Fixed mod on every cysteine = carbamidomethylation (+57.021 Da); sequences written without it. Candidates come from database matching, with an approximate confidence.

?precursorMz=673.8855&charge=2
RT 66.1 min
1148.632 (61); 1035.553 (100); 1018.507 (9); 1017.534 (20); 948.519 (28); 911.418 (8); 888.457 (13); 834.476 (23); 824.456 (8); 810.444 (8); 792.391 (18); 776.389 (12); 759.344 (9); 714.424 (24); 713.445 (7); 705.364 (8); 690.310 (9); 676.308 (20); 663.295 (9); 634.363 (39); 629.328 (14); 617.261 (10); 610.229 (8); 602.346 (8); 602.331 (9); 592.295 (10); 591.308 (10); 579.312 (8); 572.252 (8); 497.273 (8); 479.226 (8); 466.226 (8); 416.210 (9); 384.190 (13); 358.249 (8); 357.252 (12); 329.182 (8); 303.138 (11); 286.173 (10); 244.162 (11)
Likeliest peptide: VVISNTVNYLPK (confident)
Mods: none
Theoretical neutral mass: 1345.7606 Da
Precursor error: -3.0 ppm
Protein: Protein pbn1 (pbn1, O94472)
Organism: Schizosaccharomyces pombe
Measured neutral mass: 1345.756 Da
Ion assignments:
y3	357.252
y5	634.363
b8-NH3	810.444
y7	834.476
y8	948.519
y9-H2O	1017.534
y9	1035.553
y10	1148.632

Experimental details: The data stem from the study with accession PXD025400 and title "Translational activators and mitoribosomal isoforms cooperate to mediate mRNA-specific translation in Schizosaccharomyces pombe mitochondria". The origin of the sample is Schizosaccharomyces pombe 927. Sample conditions: material: mitochondria; extract: anti-cMyc immunoprecipitate. Digestion enzyme: trypsin. Acquisition instrument: timsTOF Pro.